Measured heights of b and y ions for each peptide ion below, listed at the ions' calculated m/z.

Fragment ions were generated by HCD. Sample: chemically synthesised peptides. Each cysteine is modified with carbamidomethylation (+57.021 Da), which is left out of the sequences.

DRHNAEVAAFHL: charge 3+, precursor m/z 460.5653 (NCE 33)
1111.528|1 "b10"
964.460|10 "b9"
893.422|3 "b8"
857.452|2 "y8"
822.385|4 "b7"
786.414|5 "y7"
723.317|39 "b6"
657.372|17 "y6"
594.274|17 "b5"
558.303|38 "y5"
523.237|27 "b4"
487.266|19 "y4"
482.733|8 "b9^2"
447.215|26 "b8^2"
416.229|20 "y3"
411.696|30 "b7^2"
409.194|39 "b3"
362.162|72 "b6^2"
297.641|65 "b5^2"
279.655|1 "y5^2"
272.135|13 "b2"
269.161|78 "y2"
262.122|100 "b4^2"
205.101|5 "b3^2"
132.102|7 "y1"

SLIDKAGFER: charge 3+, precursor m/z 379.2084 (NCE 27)
822.410|33 "y7"
707.383|25 "y6"
579.289|100 "y5"
524.793|7 "y9^2"
508.251|56 "y4"
468.251|84 "y8^2"
451.230|6 "y3"
411.709|61 "y7^2"
354.195|56 "y6^2"
304.162|3 "y2"
226.119|17 "y3^2"
201.123|33 "b2"
175.119|10 "y1"

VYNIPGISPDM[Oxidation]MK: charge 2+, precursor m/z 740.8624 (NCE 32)
1218.586|4 "y11"
1104.543|3 "y10"
991.459|100 "y9"
894.406|9 "y8"
837.384|3 "y7"
724.300|15 "y6"
637.268|24 "y5"
496.233|10 "y9^2"
490.266|6 "b4"
425.189|7 "y3"
419.196|3 "y7^2"
377.182|98 "b3"
263.139|44 "b2"
147.113|2 "y1"

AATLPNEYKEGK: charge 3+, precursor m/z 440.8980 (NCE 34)
964.473|50 "y8"
867.421|43 "y7"
753.378|21 "y6"
624.335|23 "y5"
539.282|6 "y9^2"
482.740|100 "y8^2"
461.272|16 "y4"
434.214|6 "y7^2"
333.177|14 "y3"
312.671|3 "y5^2"
244.129|11 "b3"
204.134|22 "y2"
147.113|6 "y1"
143.081|33 "b2"

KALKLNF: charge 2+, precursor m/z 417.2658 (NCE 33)
705.429|62 "y6"
634.392|38 "y5"
554.402|12 "b5"
521.308|53 "y4"
441.318|12 "b4"
393.213|15 "y3"
317.700|9 "y5^2"
313.223|44 "b3"
280.129|29 "y2"
200.139|18 "b2"
166.086|100 "y1"

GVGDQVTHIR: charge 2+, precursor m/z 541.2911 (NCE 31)
925.485|100 "y8"
907.463|7 "b9"
868.464|14 "y7"
794.379|5 "b8"
753.437|37 "y6"
657.320|2 "b7"
625.378|56 "y5"
556.273|3 "b6"
526.310|86 "y4"
512.780|9 "y9^2"
463.246|74 "y8^2"
457.204|4 "b5"
454.235|8 "b9^2"
434.735|12 "y7^2"
425.262|26 "y3"
377.222|10 "y6^2"
329.146|9 "b4"
288.203|16 "y2"
214.119|8 "b3"
175.119|20 "y1"
157.097|28 "b2"

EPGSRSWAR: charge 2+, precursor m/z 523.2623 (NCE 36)
871.406|4 "b8"
519.267|11 "y4"
458.741|100 "y8^2"
432.235|3 "y3"
410.215|2 "y7^2"
381.704|1 "y6^2"
246.156|3 "y2"
175.119|16 "y1"